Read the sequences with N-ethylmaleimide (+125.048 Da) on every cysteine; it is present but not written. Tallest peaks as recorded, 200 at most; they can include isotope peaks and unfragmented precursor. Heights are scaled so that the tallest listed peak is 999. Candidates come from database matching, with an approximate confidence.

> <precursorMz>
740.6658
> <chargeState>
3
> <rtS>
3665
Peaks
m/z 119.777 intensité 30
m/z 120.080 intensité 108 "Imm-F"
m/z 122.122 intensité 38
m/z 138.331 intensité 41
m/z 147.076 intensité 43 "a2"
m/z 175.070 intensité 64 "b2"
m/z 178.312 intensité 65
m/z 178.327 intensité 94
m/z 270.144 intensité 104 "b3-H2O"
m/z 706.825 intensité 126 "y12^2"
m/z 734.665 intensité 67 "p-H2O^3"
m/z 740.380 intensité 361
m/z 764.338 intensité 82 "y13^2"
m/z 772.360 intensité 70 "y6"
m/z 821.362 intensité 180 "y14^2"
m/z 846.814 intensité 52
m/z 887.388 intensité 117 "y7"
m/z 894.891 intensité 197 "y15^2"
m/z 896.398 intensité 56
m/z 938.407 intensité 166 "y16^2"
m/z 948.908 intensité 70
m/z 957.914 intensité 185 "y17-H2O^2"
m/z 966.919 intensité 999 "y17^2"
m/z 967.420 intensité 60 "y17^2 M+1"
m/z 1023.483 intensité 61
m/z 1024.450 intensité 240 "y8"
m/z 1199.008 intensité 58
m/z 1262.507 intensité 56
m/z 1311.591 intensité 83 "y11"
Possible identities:
* SSIGSFNDTSSIHDSEFSFR	99%
Chemical formula: C95H138N26O36; Monoisotopic mass: 2218.9767 Da; Precursor error: -0.5 ppm; Backbone bonds with an ion: 11 of 19; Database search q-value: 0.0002; Observed mass: 2218.976 Da; Order not shown by the fragments: S10-I12, S15-R20

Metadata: Species listed for the study: Yarrowia lipolytica and Rhodotorula toruloides. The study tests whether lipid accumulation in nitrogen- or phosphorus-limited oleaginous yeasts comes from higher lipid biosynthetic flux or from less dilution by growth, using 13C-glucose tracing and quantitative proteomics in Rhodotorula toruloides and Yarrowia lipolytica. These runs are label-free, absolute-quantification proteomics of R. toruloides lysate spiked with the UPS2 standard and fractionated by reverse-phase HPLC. Experimental condition: strain: IFO0880; material: cells; method: label-free data-dependent acquisition, Orbitrap Fusion Lumos. The proteins were cleaved with trypsin. Precursors were fragmented using HCD.